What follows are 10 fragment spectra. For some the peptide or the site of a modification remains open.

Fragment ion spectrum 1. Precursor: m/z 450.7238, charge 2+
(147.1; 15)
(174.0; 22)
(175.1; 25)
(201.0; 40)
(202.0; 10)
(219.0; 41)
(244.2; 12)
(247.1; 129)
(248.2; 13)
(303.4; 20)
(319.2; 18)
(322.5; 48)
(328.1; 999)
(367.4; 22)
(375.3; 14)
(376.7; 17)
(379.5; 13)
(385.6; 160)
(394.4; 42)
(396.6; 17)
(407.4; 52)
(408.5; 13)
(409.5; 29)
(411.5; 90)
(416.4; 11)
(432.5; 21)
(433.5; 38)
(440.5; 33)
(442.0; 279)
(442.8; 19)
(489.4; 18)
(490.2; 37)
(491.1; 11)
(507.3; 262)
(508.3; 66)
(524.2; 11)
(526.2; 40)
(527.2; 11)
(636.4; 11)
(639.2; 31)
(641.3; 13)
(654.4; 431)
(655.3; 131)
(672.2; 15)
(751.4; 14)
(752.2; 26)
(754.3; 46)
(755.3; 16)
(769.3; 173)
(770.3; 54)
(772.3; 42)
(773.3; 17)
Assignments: 507.3 [y(4)], 654.4 [y(5)], 328.1 [y(5)²⁺], 769.3 [y(6)], 385.6 [y(6)²⁺], 247.1 [b(2)], 754.3 [b(6)], 490.2 [y(4)-NH3], 219.0 [a(2)], 442.0 [precursor-H2O²⁺], 491.1 [y(4)-NH3 isotope], 508.3 [y(4) isotope], 655.3 [y(5) isotope], 755.3 [b(6) isotope], 770.3 [y(6) isotope]
Possible sequences:
#1 MDFGFRK (prob. 85%)
Modifications: none
Precursor mass error: +0.8 ppm
Explained intensity: 76%
Protein match: Ferritin (Fer1, K9UVP3)
Position in protein: 114-120
Order not fixed by the main ion series: G4-R6

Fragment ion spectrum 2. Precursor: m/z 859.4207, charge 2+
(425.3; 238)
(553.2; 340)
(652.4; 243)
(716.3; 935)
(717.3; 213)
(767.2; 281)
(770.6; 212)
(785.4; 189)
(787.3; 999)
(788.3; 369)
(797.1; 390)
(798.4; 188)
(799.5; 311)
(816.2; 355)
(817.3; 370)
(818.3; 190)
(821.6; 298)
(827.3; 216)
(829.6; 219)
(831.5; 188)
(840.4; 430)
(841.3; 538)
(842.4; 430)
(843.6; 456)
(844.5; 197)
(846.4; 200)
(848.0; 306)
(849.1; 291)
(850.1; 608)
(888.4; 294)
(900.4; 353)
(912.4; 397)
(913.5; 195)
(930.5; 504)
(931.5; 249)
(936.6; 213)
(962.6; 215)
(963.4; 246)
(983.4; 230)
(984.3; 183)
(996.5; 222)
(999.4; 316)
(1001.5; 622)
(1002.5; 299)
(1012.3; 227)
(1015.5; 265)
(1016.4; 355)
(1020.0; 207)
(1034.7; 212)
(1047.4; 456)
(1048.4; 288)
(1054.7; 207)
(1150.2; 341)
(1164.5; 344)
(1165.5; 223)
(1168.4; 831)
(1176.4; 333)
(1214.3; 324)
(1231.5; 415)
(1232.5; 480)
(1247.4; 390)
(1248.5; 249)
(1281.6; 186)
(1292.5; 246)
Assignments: none
Possible sequences: no confident match

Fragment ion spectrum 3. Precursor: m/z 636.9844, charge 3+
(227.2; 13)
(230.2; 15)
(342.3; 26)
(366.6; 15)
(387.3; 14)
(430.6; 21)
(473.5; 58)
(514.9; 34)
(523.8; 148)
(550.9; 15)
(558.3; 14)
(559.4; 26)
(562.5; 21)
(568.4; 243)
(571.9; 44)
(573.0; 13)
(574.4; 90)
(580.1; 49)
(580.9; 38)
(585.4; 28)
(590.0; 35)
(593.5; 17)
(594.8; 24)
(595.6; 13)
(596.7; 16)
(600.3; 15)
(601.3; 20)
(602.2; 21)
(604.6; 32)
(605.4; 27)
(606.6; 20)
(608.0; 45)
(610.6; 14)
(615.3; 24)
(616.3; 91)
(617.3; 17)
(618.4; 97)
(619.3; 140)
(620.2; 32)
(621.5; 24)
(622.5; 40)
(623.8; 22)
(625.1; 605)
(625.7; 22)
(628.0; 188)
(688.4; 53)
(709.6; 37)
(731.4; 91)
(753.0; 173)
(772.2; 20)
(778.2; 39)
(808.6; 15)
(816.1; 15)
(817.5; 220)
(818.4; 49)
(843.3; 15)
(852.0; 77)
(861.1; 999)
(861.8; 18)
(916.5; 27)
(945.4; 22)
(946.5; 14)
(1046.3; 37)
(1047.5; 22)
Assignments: 731.4 [y(7)], 594.8 [y(11)²⁺], 709.6 [y(13)²⁺], 753.0 [y(14)²⁺], 817.5 [y(15)²⁺], 861.1 [y(16)²⁺], 574.4 [y(16)³⁺], 590.0 [b(11)²⁺], 616.3 [y(6)-H2O], 568.4 [y(16)-H2O³⁺], 945.4 [b(9)-H2O], 617.3 [y(6)-H2O isotope]
Possible sequences:
#1 STSESNDIEKSPSTISVK (prob. 99%)
Modifications: none
Precursor mass error: -0.5 ppm
Explained intensity: 46%
Protein match: LIM zinc-binding domain-containing protein (BEMITA_LOCUS9983, A0A9P0F469)
Position in protein: 240-257
Order not fixed by the main ion series: S1-T2, N6-D7, I8-S11, P12-K18

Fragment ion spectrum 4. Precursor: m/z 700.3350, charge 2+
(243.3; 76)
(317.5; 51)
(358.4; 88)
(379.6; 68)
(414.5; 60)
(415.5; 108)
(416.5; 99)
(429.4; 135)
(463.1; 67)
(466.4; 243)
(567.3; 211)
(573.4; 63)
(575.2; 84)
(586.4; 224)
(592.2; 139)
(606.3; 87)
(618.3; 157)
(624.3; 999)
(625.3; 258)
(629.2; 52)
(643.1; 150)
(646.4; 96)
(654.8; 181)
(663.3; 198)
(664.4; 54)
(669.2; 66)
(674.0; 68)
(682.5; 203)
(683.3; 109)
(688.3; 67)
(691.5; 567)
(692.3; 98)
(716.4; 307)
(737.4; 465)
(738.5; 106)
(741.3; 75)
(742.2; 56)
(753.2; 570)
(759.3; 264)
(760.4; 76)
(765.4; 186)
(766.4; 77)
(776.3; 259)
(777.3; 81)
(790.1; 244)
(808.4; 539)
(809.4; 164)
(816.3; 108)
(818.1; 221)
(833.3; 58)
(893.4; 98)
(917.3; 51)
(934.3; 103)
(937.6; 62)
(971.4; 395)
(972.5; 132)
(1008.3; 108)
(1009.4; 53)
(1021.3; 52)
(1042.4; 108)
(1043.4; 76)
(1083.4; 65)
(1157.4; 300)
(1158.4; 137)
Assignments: 765.4 [y(7)], 893.4 [y(8)], 1008.3 [y(9)], 586.4 [y(10)²⁺], 643.1 [y(11)²⁺], 1083.4 [b(9)], 243.3 [y(2)-NH3], 618.3 [y(6) or b(5)-NH3], 691.5 [precursor-H2O²⁺], 766.4 [y(7) isotope], 1009.4 [y(9) isotope]
Possible sequences:
#1 DIYDKFGEDGLK (prob. 75%)

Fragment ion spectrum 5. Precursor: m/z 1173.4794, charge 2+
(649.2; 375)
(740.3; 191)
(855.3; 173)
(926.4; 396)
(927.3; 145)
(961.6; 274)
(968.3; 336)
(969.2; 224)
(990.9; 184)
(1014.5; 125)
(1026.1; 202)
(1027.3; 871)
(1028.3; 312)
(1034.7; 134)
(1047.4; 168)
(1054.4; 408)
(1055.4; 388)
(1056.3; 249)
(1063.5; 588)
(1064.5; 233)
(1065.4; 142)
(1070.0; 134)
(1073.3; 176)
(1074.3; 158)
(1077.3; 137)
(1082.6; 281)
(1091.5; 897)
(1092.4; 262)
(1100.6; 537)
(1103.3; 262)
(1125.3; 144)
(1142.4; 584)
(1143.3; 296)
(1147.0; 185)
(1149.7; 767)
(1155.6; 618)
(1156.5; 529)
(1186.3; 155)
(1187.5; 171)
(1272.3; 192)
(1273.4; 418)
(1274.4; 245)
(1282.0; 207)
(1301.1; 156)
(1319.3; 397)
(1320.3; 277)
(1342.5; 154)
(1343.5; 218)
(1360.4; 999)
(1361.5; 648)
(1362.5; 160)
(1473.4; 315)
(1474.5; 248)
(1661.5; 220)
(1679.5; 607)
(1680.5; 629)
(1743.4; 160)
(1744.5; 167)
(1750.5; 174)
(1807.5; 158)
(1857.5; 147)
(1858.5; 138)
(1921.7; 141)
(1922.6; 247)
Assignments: none
Possible sequences: no confident match

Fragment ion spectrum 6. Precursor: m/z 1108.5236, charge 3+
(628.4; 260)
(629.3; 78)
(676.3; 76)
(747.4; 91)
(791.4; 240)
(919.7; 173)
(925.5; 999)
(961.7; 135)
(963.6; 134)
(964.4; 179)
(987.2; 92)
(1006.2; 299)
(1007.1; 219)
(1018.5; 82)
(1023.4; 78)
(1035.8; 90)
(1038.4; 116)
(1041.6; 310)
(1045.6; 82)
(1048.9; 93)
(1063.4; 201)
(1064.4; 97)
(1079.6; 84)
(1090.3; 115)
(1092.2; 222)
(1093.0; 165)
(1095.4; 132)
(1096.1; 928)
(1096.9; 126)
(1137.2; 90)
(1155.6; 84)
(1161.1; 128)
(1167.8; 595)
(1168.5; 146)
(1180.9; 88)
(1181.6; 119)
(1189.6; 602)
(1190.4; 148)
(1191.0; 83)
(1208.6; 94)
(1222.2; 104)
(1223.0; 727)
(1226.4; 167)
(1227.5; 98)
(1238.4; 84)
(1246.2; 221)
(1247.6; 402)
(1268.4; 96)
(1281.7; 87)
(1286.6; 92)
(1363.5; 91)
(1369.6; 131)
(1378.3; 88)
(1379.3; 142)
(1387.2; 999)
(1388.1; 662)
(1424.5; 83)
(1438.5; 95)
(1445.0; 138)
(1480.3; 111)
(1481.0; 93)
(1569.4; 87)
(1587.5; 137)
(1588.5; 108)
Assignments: none
Possible sequences: none found

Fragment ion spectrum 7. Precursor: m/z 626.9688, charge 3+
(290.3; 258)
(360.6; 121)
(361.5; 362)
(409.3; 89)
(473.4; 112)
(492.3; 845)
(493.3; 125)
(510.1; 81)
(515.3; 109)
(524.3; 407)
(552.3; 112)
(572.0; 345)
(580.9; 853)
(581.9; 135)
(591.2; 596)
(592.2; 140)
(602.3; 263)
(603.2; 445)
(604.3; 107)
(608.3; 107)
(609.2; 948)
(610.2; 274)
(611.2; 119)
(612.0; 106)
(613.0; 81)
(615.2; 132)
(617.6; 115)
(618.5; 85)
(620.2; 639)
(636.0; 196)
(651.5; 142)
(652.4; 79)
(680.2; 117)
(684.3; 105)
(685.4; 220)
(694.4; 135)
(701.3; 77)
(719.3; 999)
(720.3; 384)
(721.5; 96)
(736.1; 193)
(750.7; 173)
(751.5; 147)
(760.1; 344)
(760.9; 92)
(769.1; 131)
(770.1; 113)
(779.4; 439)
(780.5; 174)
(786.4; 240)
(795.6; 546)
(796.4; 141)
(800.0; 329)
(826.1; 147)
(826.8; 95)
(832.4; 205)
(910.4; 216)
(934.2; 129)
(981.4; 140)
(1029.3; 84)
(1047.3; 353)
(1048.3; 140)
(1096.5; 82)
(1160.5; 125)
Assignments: none
Possible sequences: no peptide assigned

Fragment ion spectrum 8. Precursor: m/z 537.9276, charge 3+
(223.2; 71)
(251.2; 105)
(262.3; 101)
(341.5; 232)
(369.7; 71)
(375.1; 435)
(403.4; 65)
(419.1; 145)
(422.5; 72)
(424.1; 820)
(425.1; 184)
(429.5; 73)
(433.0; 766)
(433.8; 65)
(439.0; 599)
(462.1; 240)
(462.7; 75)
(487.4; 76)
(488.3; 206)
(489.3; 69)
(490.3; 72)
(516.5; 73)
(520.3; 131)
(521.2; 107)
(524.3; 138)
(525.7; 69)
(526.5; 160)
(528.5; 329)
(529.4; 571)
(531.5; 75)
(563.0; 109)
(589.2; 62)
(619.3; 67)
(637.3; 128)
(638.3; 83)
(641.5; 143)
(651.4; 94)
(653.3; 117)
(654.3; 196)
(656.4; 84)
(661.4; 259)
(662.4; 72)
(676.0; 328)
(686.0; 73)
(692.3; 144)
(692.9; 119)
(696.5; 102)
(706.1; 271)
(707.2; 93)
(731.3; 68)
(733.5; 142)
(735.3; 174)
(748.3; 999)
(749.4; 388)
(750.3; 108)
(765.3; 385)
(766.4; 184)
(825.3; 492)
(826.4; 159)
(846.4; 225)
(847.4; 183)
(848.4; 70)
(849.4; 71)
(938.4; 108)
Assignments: none
Possible sequences: unknown

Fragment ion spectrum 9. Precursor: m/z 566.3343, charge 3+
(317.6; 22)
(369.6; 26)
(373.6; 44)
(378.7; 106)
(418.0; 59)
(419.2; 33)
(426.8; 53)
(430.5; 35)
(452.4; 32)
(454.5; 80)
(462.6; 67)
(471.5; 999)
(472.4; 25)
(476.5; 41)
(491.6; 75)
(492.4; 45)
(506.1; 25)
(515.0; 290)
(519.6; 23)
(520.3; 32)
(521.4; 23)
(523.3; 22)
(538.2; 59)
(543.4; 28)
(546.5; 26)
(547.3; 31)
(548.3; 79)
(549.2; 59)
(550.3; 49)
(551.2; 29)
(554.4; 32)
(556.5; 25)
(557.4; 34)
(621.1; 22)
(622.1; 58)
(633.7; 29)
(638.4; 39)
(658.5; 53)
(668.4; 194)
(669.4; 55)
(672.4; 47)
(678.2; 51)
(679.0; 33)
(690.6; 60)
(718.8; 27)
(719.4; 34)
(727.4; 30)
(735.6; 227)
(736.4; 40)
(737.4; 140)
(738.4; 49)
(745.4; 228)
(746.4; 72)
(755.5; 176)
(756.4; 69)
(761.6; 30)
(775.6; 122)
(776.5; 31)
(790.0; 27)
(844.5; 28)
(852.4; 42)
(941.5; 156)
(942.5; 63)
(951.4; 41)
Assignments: 543.4 [y(5)], 658.5 [y(6)], 745.4 [y(7)], 844.5 [y(8)], 941.5 [y(9)], 471.5 [y(9)²⁺], 515.0 [y(10)²⁺], 668.4 [b(7)], 755.5 [b(8)], 378.7 [b(8)²⁺], 775.6 [b(16)²⁺], 737.4 [b(8)-H2O], 738.4 [b(8)-H2O isotope], 746.4 [y(7) isotope], 756.4 [b(8) isotope], 942.5 [y(9) isotope]
Possible sequences:
#1 VGALLDVSPVSDIIGIK selected as M+1 (prob. 90%)
Modifications: none
Explained intensity: 57%
Order not fixed by the main ion series: V1-V7, I13-I16

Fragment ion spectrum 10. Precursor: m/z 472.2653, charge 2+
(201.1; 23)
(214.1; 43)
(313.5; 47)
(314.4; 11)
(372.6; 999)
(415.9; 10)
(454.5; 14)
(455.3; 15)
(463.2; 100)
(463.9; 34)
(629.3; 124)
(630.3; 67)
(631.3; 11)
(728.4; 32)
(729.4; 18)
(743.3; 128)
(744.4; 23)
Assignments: none
Possible sequences: no peptide assigned

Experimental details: Sample source (organism): Bemisia tabaci. Sample details: material: whole adult insects; medium: cotton seedlings. The protein sample was treated with trypsin for digestion. Acquired on LTQ Orbitrap Velos. Fragments were measured at unit resolution, so match them within 0.5 m/z.